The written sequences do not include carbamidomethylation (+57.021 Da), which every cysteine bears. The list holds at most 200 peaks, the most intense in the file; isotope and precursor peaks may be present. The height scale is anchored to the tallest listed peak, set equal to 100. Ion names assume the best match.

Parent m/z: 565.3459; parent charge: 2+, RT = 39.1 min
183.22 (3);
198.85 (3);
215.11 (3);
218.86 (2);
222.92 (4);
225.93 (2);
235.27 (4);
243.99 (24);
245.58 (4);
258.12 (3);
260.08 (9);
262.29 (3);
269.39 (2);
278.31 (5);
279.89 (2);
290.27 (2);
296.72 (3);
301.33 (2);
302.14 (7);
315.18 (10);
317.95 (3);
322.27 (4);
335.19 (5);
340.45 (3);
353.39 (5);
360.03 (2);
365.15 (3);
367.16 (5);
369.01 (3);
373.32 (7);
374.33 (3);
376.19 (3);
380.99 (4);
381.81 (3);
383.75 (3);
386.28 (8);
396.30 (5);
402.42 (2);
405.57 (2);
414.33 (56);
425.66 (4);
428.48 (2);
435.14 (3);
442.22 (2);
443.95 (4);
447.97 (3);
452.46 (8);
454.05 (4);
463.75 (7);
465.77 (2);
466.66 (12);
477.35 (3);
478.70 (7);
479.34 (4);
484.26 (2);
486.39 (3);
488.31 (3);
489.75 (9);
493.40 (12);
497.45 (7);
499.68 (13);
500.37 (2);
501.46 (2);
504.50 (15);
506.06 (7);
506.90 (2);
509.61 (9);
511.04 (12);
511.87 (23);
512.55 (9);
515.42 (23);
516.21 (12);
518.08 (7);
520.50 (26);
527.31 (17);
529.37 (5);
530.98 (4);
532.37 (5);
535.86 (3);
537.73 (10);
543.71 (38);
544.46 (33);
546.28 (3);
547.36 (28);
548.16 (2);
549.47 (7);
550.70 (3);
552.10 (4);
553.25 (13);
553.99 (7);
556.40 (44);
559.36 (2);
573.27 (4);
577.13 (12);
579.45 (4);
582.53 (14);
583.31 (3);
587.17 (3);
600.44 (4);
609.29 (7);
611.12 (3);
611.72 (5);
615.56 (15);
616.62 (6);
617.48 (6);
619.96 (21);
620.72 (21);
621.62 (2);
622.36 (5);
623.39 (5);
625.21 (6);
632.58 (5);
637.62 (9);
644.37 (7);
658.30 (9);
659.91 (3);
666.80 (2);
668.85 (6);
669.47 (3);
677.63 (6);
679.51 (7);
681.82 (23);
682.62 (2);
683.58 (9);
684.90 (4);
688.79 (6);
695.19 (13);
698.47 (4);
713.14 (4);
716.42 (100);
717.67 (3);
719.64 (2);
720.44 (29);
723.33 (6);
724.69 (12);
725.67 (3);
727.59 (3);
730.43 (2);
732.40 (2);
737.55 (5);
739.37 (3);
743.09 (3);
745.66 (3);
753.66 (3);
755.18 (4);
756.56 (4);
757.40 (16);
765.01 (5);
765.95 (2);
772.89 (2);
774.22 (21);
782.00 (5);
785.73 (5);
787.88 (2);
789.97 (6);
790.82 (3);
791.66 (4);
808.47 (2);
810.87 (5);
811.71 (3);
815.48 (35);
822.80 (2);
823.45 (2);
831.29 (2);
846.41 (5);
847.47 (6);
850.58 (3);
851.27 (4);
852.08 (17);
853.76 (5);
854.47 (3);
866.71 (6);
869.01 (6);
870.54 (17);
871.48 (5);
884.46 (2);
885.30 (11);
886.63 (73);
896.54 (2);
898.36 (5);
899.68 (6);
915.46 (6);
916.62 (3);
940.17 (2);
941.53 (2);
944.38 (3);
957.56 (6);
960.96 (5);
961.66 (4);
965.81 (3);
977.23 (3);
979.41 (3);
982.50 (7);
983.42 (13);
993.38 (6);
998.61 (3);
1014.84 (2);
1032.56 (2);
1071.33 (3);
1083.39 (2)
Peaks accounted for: 260.08 [y2]; 373.32 [y3]; 486.39 [y4]; 615.56 [y5]; 716.42 [y6]; 815.48 [y7]; 886.63 [y8]; 493.40 [y9(2+)]; 243.99 [b3]; 315.18 [b4]; 414.33 [b5]; 515.42 [b6]; 644.37 [b7]; 757.40 [b8]; 870.54 [b9]; 983.42 [b10]; 556.40 [precursor-H2O(2+)]; 616.62 [y5 isotope]; 871.48 [b9 isotope]
Peptide: SGVAVTELLLK
Certainty: very high
Modifications: none
Chemical formula: C51H92N12O16
Calculated mass: 1128.6754 Da
Mass error: +1.6 ppm
Bonds covered: 9 of 10
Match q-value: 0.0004
Neutral mass: 1128.677 Da
Order taken from the database: S1-G2

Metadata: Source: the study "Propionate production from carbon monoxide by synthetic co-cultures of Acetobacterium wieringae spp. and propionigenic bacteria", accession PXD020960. Species listed for the study: Acetobacterium wieringae and Anaerotignum neopropionicum DSM 3847. Recorded for this sample: strain: Acetobacterium wieringae strain JM + Anaerotignum neopropionicum DSM 3847; material: cell pellet; treatment: carbon monoxide with 20 mM acetate; medium: basal medium with 1 mM formate, 0.1 g/L yeast extract, 20 mM acetate, CO/N2/CO2 (50:30:20) headspace; time: day 15; extract: SDS lysate, in-gel trypsin digest; fraction: gel slice 1. Proteolysis was carried out with trypsin. Acquired on LTQ Orbitrap with CID. Fragment m/z values are accurate only to about 0.5.